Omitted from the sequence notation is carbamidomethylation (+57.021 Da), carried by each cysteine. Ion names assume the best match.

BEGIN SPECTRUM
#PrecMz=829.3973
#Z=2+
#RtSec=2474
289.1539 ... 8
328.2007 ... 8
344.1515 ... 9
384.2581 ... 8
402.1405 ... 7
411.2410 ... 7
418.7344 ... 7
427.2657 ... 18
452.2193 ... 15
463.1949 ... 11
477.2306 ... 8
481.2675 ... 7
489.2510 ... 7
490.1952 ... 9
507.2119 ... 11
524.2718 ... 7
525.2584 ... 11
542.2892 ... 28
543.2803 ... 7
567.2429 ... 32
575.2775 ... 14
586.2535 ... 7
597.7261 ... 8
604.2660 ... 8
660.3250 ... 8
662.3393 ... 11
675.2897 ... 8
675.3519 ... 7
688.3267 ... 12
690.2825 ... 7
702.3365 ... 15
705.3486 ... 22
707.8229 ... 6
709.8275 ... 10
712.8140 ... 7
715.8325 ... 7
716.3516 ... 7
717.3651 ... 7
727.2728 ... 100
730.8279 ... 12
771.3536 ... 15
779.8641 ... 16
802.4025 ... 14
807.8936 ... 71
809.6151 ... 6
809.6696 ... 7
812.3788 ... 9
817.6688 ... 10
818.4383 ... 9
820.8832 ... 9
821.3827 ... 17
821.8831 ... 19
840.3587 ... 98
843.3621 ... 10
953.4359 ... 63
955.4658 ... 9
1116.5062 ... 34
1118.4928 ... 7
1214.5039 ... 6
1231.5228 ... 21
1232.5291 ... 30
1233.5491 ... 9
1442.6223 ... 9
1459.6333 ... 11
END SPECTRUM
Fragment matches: 289.1539: y2 +NR; 452.2193: y3 +Y; 567.2429: y4 +D; 727.2728: y5 +C; 840.3587: y6 +L; 953.4359: y7 +L; 477.2306: y7(2+); 1116.5062: y8 +Y; 1231.5228: y9 +D; 1459.6333: y11 +GK[Carbamyl]; 779.8641: y12(2+) +V; 427.2657: b4; 542.2892: b5 +D; 705.3486: b6 +Y; 818.4383: b7 +L; 1214.5039: y9-17; 1442.6223: y11-17; 771.3536: y12-17(2+); 524.2718: b5-18; 525.2584: b5-17; 688.3267: b6-17; 820.8832: precursor-17(2+); 344.1515: GK[Carbamyl]D internal; 507.2119: GK[Carbamyl]DY internal; 821.3827: precursor-17(2+) 13C; 821.8831: precursor-17(2+) 13C2; 1232.5291: y9 13C
Match: VVGK[Carbamyl]DYLLCDYNR
P(correct): 0.90
Share of listed intensity explained: 63%; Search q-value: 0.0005; Precursor neutral mass: 1656.780 Da; Order not fixed by the main ion series: G3-K4, N12-R13

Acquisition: Experimental condition: organism: Macaca fascicularis; material: sperm. The proteins were cleaved with trypsin. Measurements were performed with timsTOF Pro as the instrument.